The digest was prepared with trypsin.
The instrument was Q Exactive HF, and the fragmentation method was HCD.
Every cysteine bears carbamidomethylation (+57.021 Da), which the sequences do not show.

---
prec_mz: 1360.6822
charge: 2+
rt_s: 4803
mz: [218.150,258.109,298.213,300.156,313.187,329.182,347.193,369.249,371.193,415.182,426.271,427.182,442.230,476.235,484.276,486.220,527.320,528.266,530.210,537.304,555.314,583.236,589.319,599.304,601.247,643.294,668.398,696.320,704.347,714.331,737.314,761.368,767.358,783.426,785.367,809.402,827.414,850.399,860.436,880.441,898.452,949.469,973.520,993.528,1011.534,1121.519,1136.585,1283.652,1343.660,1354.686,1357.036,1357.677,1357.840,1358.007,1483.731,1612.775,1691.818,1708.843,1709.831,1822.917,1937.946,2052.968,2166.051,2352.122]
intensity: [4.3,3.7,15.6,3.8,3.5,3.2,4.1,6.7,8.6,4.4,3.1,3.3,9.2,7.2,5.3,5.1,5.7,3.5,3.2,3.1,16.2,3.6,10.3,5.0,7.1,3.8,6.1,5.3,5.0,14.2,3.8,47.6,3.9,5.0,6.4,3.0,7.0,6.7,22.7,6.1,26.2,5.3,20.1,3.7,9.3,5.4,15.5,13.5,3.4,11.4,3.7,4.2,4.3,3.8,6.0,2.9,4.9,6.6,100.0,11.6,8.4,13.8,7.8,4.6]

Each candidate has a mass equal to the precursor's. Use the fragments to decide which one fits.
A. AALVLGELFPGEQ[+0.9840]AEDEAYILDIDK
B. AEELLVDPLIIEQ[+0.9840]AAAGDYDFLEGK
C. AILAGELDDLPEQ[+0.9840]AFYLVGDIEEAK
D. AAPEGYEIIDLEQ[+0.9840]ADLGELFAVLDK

Pick C, AILAGELDDLPEQ[+0.9840]AFYLVGDIEEAK.

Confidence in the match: confident, 99%
Fragment assignments: y2 at 218.150; internal AGE at 258.109; b3 at 298.213; internal GEL at 300.156; y3-H2O at 329.182; y3 at 347.193; b4 at 369.249; internal LAGE at 371.193; internal GELD at 415.182; b5 at 426.271; internal PEQ[+0.9840]A at 427.182; y4 at 476.235; a6 at 527.320; b6-H2O at 537.304; b6 at 555.314; y5 at 589.319; b7 at 668.398; y6 at 704.347; internal PEQ[+0.9840]AFY at 737.314; y7 at 761.368; b8 at 783.426; y8 at 860.436; b9-H2O at 880.441; b9 at 898.452; y9 at 973.520; b10-H2O at 993.528; b10 at 1011.534; y10 at 1136.585; y11 at 1283.652; y12 at 1354.686; y13 at 1483.731; y14 at 1612.775; y15-H2O at 1691.818; y15 at 1709.831; y16 at 1822.917; y17 at 1937.946; y18 at 2052.968; y19 at 2166.051; y21 at 2352.122